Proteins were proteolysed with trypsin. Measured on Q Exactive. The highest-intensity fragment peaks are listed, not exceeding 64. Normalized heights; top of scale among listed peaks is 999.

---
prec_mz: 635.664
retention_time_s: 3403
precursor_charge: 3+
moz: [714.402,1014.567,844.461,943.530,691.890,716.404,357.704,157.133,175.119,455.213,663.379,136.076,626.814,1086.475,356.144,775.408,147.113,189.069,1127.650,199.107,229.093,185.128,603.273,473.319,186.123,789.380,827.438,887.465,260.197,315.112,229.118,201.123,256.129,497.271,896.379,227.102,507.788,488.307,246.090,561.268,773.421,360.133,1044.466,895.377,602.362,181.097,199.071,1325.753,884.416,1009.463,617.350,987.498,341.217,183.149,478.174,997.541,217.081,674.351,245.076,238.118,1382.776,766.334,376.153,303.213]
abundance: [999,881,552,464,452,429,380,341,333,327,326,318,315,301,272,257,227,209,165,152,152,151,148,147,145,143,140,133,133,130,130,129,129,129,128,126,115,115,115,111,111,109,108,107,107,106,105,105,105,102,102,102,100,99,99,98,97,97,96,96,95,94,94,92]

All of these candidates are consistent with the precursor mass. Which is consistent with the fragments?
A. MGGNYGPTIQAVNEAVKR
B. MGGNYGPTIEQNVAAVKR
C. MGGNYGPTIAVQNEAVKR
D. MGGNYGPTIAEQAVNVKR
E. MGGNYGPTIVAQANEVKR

Which one? C, MGGNYGPTIAVQNEAVKR. The b and y ion matches total 17 for A, 15 for B, 19 for C, 15 for D and 16 for E.

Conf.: 0.90
Fragment matches: {"immonium Y": 136.076, "int. IA-CO": 157.133, "y1": 175.119, "int. PT-H2O": 181.097, "int. IA": 185.128, "b2": 189.069, "int. PT": 199.107, "int. GGN": 229.093, "int. GPT-H2O": 238.118, "b3": 246.090, "int. GPT": 256.129, "y2": 303.213, "b4": 360.133, "y4": 473.319, "y9++": 507.788, "y5": 602.362, "y12++": 663.379, "y13++": 691.890, "y6": 716.404, "y14++": 773.421, "y7-NH3": 827.438, "y7": 844.461, "y17++": 887.465, "y8": 943.530, "y9-NH3": 997.541, "y9": 1014.567, "y10": 1127.650, "y12": 1325.753, "y13": 1382.776}
Probable co-eluting peptide: GKVEM[Oxidation]IDEGSEPEEVIK (3+), giving y1 147.113, b2 186.123, y2 260.197, y4 488.307, b5 561.268, y5 617.350, b6 674.351, y6 714.402, b7 789.380, y9 987.498